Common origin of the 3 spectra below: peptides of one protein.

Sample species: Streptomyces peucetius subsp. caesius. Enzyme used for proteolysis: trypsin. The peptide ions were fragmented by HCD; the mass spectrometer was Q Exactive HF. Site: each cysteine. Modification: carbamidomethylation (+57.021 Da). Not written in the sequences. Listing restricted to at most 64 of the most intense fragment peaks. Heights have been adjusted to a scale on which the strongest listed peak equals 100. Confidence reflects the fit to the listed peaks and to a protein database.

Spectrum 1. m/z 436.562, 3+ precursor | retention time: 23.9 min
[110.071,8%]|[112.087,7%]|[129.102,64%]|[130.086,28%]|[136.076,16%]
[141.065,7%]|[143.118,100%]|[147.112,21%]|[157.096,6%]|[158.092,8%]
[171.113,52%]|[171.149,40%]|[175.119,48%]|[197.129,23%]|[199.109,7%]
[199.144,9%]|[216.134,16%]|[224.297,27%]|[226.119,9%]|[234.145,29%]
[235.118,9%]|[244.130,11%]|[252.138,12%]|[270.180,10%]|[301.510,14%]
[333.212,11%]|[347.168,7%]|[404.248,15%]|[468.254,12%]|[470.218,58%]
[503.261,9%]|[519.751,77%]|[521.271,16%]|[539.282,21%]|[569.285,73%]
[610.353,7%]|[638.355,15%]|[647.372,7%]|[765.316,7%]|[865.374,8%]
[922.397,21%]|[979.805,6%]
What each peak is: y1 at 175.119, y3 at 347.168, y4 at 503.261, y4++ at 252.138, y8++ at 470.218, y9++ at 519.751, y10++ at 569.285, b2 at 171.113, b3 at 270.180, y1-NH3 at 158.092, y7-NH3 at 865.374, y8-NH3 at 922.397, a2 at 143.118, internal VG-CO at 129.102, internal VG at 157.096, internal VV-CO at 171.149, internal VV at 199.144, internal VGS-H2O at 226.119, internal VGS at 244.130, imm R-NH3 at 112.087, imm Y at 136.076
Likeliest peptide: AVVVGSYERGDR (very high)

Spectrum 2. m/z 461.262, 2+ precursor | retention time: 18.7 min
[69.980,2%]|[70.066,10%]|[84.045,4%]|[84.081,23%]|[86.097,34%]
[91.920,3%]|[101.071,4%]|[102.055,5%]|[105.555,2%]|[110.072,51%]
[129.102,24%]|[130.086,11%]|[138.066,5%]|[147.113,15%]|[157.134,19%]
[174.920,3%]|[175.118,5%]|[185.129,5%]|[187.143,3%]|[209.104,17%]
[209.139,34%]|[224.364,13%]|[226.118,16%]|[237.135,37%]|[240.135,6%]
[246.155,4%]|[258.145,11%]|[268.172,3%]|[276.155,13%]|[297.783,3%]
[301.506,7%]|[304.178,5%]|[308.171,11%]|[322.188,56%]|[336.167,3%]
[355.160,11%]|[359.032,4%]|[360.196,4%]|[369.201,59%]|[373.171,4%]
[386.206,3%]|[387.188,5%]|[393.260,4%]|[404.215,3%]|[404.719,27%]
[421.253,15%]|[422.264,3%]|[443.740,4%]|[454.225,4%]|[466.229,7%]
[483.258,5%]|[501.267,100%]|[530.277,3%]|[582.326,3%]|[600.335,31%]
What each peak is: y1 at 147.113, y2 at 276.155, y3 at 404.215, y4 at 501.267, y5 at 600.335, y6++ at 369.201, y7++ at 404.719, b2 at 185.129, b3 at 322.188, b4 at 421.253, y1-H2O at 129.102, y1-NH3 at 130.086, y2-H2O at 258.145, y3-H2O at 386.206, y3-NH3 at 387.188, y4-H2O at 483.258, y5-H2O at 582.326, y6-H2O++ at 360.196, b3-H2O at 304.178, a2 at 157.134, a4 at 393.260, internal AH at 209.104, internal HV-CO at 209.139, internal PQ at 226.118, internal HV at 237.135, internal AHV at 308.171, internal PQE at 355.160, imm P at 70.066, imm E-H2O at 84.045, imm K-NH3 at 84.081, imm L/I at 86.097, imm Q at 101.071, imm E at 102.055, imm H at 110.072
Likeliest peptide: LAHVPQEK (very high)

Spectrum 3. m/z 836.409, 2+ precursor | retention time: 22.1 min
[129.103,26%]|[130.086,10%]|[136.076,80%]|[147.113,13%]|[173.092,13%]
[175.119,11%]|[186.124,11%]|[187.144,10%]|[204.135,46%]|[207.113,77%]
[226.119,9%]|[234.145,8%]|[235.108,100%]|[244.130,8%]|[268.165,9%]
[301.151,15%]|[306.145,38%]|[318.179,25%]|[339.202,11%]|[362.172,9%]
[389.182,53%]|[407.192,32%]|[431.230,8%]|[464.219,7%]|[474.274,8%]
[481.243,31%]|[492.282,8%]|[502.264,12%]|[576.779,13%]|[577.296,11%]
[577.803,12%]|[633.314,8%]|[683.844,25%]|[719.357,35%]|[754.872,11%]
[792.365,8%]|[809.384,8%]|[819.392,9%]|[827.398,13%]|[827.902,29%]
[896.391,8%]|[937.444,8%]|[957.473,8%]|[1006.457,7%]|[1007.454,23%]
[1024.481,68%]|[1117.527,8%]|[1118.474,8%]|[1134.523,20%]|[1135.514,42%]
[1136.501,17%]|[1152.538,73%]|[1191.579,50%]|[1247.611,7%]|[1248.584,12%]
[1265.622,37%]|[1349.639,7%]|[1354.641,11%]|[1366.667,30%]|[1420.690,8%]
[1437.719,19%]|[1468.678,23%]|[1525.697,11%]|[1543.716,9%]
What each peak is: y1 at 147.113, y2 at 204.135, y3 at 318.179, y4 at 481.243, y7 at 809.384, y8 at 937.444, y9 at 1024.481, y10 at 1152.538, y10++ at 576.779, y11 at 1265.622, y11++ at 633.314, y12 at 1366.667, y12++ at 683.844, y13 at 1437.719, y13++ at 719.357, y14++ at 754.872, b2 at 235.108, b3 at 306.145, b4 at 407.192, b11 at 1191.579, b12 at 1354.641, b13 at 1468.678, b14 at 1525.697, y1-H2O at 129.103, y1-NH3 at 130.086, y2-H2O at 186.124, y3-NH3 at 301.151, y4-NH3 at 464.219, y7-NH3 at 792.365, y9-H2O at 1006.457, y9-NH3 at 1007.454, y10-H2O at 1134.523, y10-NH3 at 1135.514, y11-H2O at 1247.611, y11-NH3 at 1248.584, y12-NH3 at 1349.639, y13-NH3 at 1420.690, b4-H2O at 389.182, b5-H2O at 502.264, a2 at 207.113, p-H2O++ at 827.398, p-NH3++ at 827.902, internal AT at 173.092, internal AAT-H2O at 226.119, internal AAT at 244.130, imm Y at 136.076
Likeliest peptide: YAATIQSQRGDYNGK (very high)

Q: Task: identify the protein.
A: Transcriptional regulator BldD (bldD, A0ABY6I274).

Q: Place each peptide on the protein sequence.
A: AVVVGSYERGDR (37-48), LAHVPQEK (92-99), YAATIQSQRGDYNGK (106-120).

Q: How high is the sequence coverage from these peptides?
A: The coverage comes to 35 of 166 residues, or 21%.